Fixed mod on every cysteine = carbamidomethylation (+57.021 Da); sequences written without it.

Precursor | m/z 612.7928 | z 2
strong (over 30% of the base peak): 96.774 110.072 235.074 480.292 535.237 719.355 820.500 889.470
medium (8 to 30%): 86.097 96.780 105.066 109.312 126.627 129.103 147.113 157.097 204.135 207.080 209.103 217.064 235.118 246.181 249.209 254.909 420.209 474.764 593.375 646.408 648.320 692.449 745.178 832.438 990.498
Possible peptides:
1) M[+15.9949]STGLALDSEGK (0.99)
Mods: oxidation on M1 | Chemical formula: C49H85N13O21S | Theoretical neutral mass: 1223.5704 Da | Error: +0.6 ppm | Backbone bonds with an ion: 9 of 11 | Protein: Uncharacterized protein YncE (yncE, P76116) | Residues: 186-197 | Organism: Escherichia coli | Neutral mass: 1223.571 Da
Peak identities:
86.097,imm L/I
129.103,y1-H2O
147.113,y1
204.135,y2
207.080,a2
217.064,b2-H2O
235.074,b2
420.209,y4
535.237,y5
648.320,y6
719.355,y7
832.438,y8
889.470,y9
990.498,y10
Further peaks fit a co-eluting peptide: VGSCGAVLPHVK, 2+, precursor 612.33. Ions: b2 157.097, y2 246.181, y4 480.292, y5 593.375, y6 692.449, y8 820.500

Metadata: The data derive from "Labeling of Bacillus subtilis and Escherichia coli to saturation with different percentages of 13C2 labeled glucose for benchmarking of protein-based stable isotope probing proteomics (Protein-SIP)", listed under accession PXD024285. Species in the dataset: Escherichia coli and Bacillus subtilis subsp. subtilis 6051-HGW. The digestion used trypsin. These are HCD spectra acquired on Q Exactive Plus.